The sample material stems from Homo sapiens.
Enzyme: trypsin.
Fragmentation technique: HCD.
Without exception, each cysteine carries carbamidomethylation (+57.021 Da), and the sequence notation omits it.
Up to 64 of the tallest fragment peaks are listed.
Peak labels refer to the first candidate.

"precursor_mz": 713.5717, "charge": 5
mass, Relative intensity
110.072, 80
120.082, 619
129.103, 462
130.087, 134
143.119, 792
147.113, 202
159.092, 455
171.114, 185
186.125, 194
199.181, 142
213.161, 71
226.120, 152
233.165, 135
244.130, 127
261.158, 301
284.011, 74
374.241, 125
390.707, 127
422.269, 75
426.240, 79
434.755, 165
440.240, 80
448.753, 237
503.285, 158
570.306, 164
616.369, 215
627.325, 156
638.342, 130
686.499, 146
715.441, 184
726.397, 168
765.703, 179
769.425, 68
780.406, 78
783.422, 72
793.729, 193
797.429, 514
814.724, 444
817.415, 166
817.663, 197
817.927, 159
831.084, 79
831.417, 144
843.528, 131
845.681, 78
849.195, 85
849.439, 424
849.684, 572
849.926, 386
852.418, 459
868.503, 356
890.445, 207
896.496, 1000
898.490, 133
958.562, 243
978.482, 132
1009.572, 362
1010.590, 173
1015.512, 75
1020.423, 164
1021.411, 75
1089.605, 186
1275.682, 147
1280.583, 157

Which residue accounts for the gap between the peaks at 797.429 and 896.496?
Between the peaks lies a gap of 99.067, matching valine (V), for which the residue mass is 99.068.

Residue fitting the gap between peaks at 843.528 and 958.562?
The distance between the peaks is 115.034, which fits the residue mass of aspartate (D), 115.027.

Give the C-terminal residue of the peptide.
K (lysine).

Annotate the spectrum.
147.113 = y1; 261.158 = y2; 374.241 = y3; 503.285 = y4; 616.369 = y5; 715.441 = y6; 843.528 = y7; 422.269 = y7^2; 958.562 = y8; 1089.605 = y9; 1275.682 = y10; 638.342 = y10^2; 978.482 = y16^2; 765.703 = y19^3; 814.724 = y20^3; 852.418 = y21^3; 171.114 = b2; 570.306 = b5; 797.429 = b7; 896.496 = b8; 448.753 = b8^2; 1009.572 = b9; 129.103 = y1-H2O; 130.087 = y1-NH3; 244.130 = y2-NH3; 817.415 = y13-NH3^2; 780.406 = b7-NH3; 390.707 = b7-NH3^2; 440.240 = b8-NH3^2; 143.119 = a2; 868.503 = a8; 213.161 = internal VI; 110.072 = H immonium; 120.082 = F immonium; 159.092 = W immonium

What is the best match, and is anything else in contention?
GLQDRLNVIIFSDHGM[Oxidation]TDIFWMDKVIELNK (confidence 99%)

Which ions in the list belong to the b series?
b2, b5, b7, b8 and b9.

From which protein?
Glycerophosphocholine cholinephosphodiesterase ENPP6 (ENPP6, Q6UWR7), residues 228 to 257.

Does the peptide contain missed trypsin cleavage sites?
Missed sites: 2, after R5 and K24.